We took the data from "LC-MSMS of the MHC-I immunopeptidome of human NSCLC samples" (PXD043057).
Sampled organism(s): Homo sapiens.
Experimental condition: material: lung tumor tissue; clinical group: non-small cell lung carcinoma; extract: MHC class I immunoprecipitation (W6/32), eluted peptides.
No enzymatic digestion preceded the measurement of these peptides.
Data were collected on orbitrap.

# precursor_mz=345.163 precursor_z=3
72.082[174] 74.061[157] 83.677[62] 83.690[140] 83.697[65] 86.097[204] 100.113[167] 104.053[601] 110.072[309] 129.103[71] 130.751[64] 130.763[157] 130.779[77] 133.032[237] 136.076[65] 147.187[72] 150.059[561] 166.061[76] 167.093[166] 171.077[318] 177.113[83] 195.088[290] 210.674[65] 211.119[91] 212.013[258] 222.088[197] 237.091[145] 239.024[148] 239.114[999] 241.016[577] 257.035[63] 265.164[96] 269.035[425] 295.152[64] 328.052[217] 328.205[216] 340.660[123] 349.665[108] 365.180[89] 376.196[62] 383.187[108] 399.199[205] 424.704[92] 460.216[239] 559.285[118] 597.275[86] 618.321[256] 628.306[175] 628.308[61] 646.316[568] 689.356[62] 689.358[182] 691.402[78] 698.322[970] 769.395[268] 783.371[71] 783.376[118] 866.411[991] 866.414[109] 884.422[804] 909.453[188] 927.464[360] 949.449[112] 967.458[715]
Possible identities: {"THSTDRVSM": "almost certain"}
Modifications: none
Formula: C40H68N14O16S
Theoretical neutral mass: 1032.4658 Da
Explained intensity: 43%
Backbone bonds with an ion: 4 of 8
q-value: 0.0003
Protein: Palladin (PALLD, Q8WX93)
Protein's organism: Homo sapiens
Measured neutral mass: 1032.467 Da
Peak assignments:
150.059 y1
237.091 y2
239.114 b2
698.322 b6
349.665 b6++
399.199 b7++
884.422 b8
340.660 b6-H2O++
866.411 b8-H2O
74.061 a1
211.119 a2
460.216 STDR internal
72.082 immonium V
104.053 immonium M
110.072 immonium H